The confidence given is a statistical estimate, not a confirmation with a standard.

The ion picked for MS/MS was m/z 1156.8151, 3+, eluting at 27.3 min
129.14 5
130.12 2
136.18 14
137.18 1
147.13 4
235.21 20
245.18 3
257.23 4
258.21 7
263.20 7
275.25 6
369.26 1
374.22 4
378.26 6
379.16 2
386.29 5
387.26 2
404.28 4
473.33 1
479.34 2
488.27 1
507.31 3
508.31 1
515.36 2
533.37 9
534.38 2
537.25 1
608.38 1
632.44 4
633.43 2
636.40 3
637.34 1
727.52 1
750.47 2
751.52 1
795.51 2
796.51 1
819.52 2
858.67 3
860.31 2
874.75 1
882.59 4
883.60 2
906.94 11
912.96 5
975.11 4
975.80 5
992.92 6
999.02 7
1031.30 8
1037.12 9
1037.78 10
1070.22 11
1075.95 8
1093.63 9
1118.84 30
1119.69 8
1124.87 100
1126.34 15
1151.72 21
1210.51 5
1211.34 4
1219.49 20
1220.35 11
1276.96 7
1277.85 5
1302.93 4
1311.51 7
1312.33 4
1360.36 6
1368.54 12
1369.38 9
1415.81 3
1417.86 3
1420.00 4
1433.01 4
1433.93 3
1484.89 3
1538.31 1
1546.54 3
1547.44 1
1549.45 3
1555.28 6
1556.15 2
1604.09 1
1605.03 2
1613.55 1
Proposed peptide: YVDEENS[+79.9663]DGETSNHRLQETSSQSYVEEQK
Certainty: probable, 90%
Formula: C138H211N40O63P
Calculated monoisotopic mass: 3467.4274 Da
Precursor mass error: -1.1 ppm
Intensity explained: 40%
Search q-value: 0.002
Source protein: Protein KRI1 homolog (KRI1, Q8N9T8)
Residues: 130-158
Organism: Homo sapiens
Precursor neutral mass: 3467.423 Da
Ion assignments:
  147.13 y1 +K
  275.25 y2 +Q
  404.28 y3 +E
  533.37 y4 +E
  632.44 y5 +V
  795.51 y6 +Y
  882.59 y7 +S
  906.94 y15^2
  975.11 y16^2 +H
  1075.95 y18^2 +SN
  1126.34 y19^2 +T
  1219.49 y21^2 +GE
  1276.96 y22^2 +D
  1360.36 y23^2 +S[+79.9663]
  1546.54 y26^2 +EEN
  263.20 b2 +YV
  378.26 b3 +D
  507.31 b4 +E
  636.40 b5 +E
  750.47 b6 +N
  129.14 y1-H2O
  257.23 y2-H2O
  386.29 y3-H2O
  515.36 y4-H2O
  1368.54 y24-H3PO4^2
  1433.01 y25-H3PO4^2
  1037.12 y27-H3PO4^3
  245.18 b2-H2O
  858.67 b15-H3PO4^2
  1420.00 b25-H3PO4^2
  235.21 a2
  136.18 imm Y
  508.31 b4 13C
  534.38 y4 13C
  633.43 y5 13C
  637.34 b5 13C
  751.52 b6 13C
  796.51 y6 13C
  883.60 y7 13C

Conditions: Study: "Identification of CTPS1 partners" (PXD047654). Organism(s): Homo sapiens. The study asks which proteins associate with the CTP synthetase CTPS1. GFP-tagged CTPS1 or GFP alone was stably expressed in CTPS1-knockout HEK293T cells and pulled down with anti-GFP beads for interactor identification by LC-MS/MS, with four independent samples per bait. Sample details: strain: HEK293T; material: cells; extract: GFP-Trap immunoprecipitate, on-bead tryptic digest. Digestion enzyme: trypsin. Peptides were fragmented with HCD and the spectra were recorded on Orbitrap Fusion. The fragment scans are low resolution (about ±0.5 m/z).